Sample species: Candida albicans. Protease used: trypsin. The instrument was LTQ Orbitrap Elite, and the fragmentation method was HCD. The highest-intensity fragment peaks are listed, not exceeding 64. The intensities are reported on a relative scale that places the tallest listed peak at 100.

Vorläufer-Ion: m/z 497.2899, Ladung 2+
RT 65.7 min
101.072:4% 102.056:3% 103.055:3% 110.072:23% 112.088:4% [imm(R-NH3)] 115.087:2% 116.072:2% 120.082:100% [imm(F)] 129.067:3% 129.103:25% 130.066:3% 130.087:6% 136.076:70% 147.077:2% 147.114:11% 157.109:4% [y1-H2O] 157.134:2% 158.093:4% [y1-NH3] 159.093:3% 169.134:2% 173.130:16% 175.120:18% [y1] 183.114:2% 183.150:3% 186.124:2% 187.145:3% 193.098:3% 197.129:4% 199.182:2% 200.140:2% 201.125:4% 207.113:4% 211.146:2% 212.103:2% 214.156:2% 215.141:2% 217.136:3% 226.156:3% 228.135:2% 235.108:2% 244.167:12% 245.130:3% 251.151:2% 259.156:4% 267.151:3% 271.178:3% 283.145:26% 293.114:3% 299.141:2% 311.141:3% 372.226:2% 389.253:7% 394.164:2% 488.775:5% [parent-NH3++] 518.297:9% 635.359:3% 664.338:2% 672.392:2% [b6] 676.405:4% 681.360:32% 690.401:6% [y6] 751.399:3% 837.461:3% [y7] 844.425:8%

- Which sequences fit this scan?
  RFPITGFR 0.95
Likely co-fragmented peptide: FYYETLR (2+, m/z 496.25): b2 311.141, y3 389.253, y4 518.297, y5 681.360, y6 844.425